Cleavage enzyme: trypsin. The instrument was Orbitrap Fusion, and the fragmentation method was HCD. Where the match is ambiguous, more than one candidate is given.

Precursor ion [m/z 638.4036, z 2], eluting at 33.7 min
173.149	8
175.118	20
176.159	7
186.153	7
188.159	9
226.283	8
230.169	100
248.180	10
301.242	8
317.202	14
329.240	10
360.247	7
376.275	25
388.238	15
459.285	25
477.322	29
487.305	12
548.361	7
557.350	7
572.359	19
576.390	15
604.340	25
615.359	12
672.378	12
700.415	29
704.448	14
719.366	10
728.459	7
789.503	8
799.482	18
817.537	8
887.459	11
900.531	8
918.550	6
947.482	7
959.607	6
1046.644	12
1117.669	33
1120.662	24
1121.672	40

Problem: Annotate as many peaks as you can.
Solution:
376.28	y(1)
477.32	y(2)
576.39	y(3)
704.45	y(4)
817.54	y(5)
959.61	y(7)
317.20	b(1)
388.24	b(2)
572.36	b(4)
700.42	b(5)
799.48	b(6)
900.53	b(7)
360.25	a(2)
230.17	cleaved tag

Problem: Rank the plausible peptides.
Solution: [TMT6plex]-SAALQVTK[TMT6plex], 99%

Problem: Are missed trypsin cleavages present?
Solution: None.

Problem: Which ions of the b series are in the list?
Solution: b1, b2, b4, b5, b6 and b7.